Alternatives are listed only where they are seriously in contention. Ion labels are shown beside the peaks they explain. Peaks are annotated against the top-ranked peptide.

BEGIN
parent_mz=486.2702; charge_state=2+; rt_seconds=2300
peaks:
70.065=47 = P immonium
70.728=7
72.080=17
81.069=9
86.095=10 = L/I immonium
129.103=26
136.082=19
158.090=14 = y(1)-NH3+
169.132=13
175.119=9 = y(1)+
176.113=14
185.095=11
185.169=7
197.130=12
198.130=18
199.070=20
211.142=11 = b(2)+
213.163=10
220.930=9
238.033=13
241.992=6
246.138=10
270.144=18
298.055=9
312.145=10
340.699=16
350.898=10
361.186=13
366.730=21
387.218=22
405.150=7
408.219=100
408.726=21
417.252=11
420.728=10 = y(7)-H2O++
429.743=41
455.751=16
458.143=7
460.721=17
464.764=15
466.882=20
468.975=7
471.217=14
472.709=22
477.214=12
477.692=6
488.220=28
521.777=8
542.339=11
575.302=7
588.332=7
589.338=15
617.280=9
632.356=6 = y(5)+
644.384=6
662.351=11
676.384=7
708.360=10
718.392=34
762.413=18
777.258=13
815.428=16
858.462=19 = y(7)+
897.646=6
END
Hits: {"LPEWALSR": "high"}
Modifications: none
Explained intensity: 13%

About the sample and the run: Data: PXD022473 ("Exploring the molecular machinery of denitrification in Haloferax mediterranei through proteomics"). The sample was taken from Haloferax mediterranei ATCC 33500. Sample details: strain: R-4 (ATCC 33500); material: membrane fraction (detergent micelles); genotype: wild type; treatment: anaerobic with 50 mM nitrate (denitrifying); time: 6 days anaerobic incubation; medium: 20% salt water with 0.5% yeast extract; extract: Triton X-100 solubilised membrane proteins; method: reversed-phase peptide LC, positive ESI QTOF, Auto MS/MS. Proteolysis was carried out with trypsin. The method of fragmentation was CID.